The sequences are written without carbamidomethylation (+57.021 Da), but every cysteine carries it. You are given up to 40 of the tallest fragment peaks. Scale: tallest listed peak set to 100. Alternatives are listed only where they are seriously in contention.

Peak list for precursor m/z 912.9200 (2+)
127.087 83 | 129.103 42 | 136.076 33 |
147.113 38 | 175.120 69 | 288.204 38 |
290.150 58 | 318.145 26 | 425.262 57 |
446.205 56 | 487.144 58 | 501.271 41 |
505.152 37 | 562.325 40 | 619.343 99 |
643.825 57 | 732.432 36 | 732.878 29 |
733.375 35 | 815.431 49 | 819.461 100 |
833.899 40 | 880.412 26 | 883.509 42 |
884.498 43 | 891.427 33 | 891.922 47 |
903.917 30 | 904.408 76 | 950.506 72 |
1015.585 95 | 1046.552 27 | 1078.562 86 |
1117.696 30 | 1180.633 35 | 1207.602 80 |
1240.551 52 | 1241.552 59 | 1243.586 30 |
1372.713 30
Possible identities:
- [Carbamyl]-DSDSGLEQMSIGHHIR 99%
Elemental formula: C73H117N25O28S
Calculated mass: 1823.8221 Da
Explained intensity: 49%
Bond coverage: 13 of 15
Protein: Myeloid leukemia factor 2 (MLF2, Q15773)
Residues: 143-158
Observed mass: 1823.825 Da
Stretches of unproven order: S2-D3, S4-G5
Peaks accounted for:
127.087 83 (none) | 129.103 42 (none) | 136.076 33 (none) |
147.113 38 (none) | 175.120 69 (y1) | 288.204 38 (y2) |
290.150 58 (none) | 318.145 26 (none) | 425.262 57 (y3) |
446.205 56 (none) | 487.144 58 (b5-H2O) | 501.271 41 (none) |
505.152 37 (b5) | 562.325 40 (y4) | 619.343 99 (y5) |
643.825 57 (none) | 732.432 36 (y6) | 732.878 29 (y13++) |
733.375 35 (y13++ 13C) | 815.431 49 (none) | 819.461 100 (y7) |
833.899 40 (y15++) | 880.412 26 (none) | 883.509 42 (none) |
884.498 43 (none) | 891.427 33 (none) | 891.922 47 (none) |
903.917 30 (precursor-H2O++) | 904.408 76 (precursor-NH3++) | 950.506 72 (y8) |
1015.585 95 (none) | 1046.552 27 (none) | 1078.562 86 (y9) |
1117.696 30 (none) | 1180.633 35 (none) | 1207.602 80 (y10) |
1240.551 52 (none) | 1241.552 59 (none) | 1243.586 30 (none) |
1372.713 30 (none)

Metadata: The analysed material came from Homo sapiens. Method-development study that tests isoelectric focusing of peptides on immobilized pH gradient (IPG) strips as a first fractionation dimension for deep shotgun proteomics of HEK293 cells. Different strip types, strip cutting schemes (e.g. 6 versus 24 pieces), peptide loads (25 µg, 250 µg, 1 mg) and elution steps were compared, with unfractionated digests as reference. The sample: run type: fraction series; strain: HEK293; material: cells; dose: 250 µg peptide; fraction: 03. The protein sample was treated with trypsin for digestion. Fragmentation used: HCD.